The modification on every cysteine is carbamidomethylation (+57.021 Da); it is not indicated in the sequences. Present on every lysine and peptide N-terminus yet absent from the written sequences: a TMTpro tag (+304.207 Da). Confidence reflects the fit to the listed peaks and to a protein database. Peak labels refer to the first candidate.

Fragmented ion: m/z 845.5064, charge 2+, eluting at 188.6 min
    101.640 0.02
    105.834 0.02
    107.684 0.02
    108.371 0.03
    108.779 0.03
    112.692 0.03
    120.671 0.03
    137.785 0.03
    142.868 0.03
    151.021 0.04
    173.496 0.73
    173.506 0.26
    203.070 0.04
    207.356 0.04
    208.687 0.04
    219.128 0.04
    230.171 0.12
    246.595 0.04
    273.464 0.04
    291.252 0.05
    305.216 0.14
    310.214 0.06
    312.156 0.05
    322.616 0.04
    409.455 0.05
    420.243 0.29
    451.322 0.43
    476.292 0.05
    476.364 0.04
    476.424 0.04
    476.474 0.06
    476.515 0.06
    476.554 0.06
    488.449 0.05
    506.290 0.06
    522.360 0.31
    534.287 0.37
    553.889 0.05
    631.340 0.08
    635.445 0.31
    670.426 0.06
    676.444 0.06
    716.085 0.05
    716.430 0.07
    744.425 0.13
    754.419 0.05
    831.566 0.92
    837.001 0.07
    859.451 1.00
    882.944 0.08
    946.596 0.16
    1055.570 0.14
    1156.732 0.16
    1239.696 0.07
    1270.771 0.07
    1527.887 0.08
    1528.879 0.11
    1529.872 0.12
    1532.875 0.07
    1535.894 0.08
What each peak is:
* 451.322 = y1
* 522.360 = y2
* 635.445 = y3
* 831.566 = y5
* 946.596 = y6
* 1156.732 = y8
* 1270.771 = y9
* 420.243 = b1
* 534.287 = b2
* 631.340 = b3
* 744.425 = b4
* 859.451 = b5
* 1055.570 = b7
* 1239.696 = b9
* 506.290 = a2
* 716.430 = a4
* 837.001 = precursor-NH3++
* 310.214 = int. PVL
* 312.156 = int. DPV
* 305.216 = intact tag
Best match: DNPLDPVLAK (prob. 99%)
Modified residues: only the fixed ones
Chemical formula: C64[13C]14H130N14[15N]4O22
Backbone bonds with an ion: 8 of 9
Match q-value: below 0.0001
Source protein: Leucine-rich repeat-containing protein 59 (Lrrc59, Q922Q8)
Residues: 117-126
Taxon: Mus musculus
Measured neutral mass: 1688.998 Da

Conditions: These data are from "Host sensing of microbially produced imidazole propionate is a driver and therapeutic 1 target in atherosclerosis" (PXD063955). Sample species: Mus musculus. enzyme=trypsin. Which instrument and fragmentation? Orbitrap Fusion and HCD.